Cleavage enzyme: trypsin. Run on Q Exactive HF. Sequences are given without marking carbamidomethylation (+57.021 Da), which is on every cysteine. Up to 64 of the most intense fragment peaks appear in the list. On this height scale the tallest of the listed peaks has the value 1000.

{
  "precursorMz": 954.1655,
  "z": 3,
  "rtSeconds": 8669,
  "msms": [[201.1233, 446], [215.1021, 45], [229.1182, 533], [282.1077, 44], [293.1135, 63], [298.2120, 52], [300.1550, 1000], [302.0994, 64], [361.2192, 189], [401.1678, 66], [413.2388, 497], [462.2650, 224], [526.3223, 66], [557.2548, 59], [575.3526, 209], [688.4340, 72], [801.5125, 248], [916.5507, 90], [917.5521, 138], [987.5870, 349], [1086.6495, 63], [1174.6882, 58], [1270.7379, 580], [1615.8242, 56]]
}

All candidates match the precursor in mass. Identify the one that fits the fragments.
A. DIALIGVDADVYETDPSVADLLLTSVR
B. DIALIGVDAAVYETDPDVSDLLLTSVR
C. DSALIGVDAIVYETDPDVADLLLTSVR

Option A. Counting the matched b and y ions gives 13 for A, 10 for B and 8 for C.

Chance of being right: 99%
Annotated peaks: 361.2192 y(3), 462.2650 y(4), 575.3526 y(5), 688.4340 y(6), 801.5125 y(7), 916.5507 y(8), 987.5870 y(9), 1086.6495 y(10), 1270.7379 y(12), 229.1182 b(2), 300.1550 b(3), 413.2388 b(4), 526.3223 b(5), 201.1233 a(2), 215.1021 internal-VD, 293.1135 internal-YE, 298.2120 internal-IAL, 302.0994 internal-DAD, 401.1678 internal-VDAD